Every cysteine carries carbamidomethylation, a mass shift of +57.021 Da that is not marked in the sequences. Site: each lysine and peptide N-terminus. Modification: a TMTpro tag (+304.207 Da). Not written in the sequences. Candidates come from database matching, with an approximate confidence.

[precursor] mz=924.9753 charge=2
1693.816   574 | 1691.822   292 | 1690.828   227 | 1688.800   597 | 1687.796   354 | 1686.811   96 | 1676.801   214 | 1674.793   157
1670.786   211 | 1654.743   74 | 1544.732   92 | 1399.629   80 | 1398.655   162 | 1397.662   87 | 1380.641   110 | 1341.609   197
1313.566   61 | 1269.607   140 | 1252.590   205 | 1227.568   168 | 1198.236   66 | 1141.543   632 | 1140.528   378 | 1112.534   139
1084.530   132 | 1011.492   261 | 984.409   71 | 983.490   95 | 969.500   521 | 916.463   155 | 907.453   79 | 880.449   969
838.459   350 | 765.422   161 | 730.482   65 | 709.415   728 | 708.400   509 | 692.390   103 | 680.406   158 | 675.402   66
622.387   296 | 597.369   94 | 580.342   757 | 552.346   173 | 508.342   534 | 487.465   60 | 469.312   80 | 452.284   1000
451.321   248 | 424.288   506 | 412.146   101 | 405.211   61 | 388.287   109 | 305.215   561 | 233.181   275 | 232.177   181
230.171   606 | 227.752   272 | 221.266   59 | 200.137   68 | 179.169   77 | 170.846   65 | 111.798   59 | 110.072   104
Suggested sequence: FQQGDMESNGK - almost certain, 99%
Mods: only the fixed ones
Cleavages seen: 10 of 10
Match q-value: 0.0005
From protein: Glucose-6-phosphate isomerase (GPI, P06744)
Location: 352-362
Neutral mass: 1847.936 Da
Peak assignments: 451.32 = y1; 508.34 = y2; 622.39 = y3; 709.42 = y4; 838.46 = y5; 969.50 = y6; 1084.53 = y7; 1141.54 = y8; 1269.61 = y9; 1397.66 = y10; 452.28 = b1; 580.34 = b2; 708.40 = b3; 765.42 = b4; 880.45 = b5; 1011.49 = b6; 1140.53 = b7; 1227.57 = b8; 1341.61 = b9; 692.39 = y4-17; 1252.59 = y9-17; 424.29 = a1; 552.35 = a2; 680.41 = a3; 983.49 = a6; 1112.53 = a7; 916.46 = p-17^2; 305.22 = intact tag

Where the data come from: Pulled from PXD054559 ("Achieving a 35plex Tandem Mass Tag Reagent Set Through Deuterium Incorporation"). Organism: Homo sapiens. The study extends TMTpro isobaric tagging to a 35-plex set by adding deuterium-containing reporter variants, normalising non-deuterated and deuterated channels as separate sub-plexes joined by a bridge channel. The approach was applied to compare protein expression between human cell lines and to a cysteine chemoproteomics experiment for compounds binding Pin1 cysteine-113. Digested with trypsin. Fragmentation used: HCD.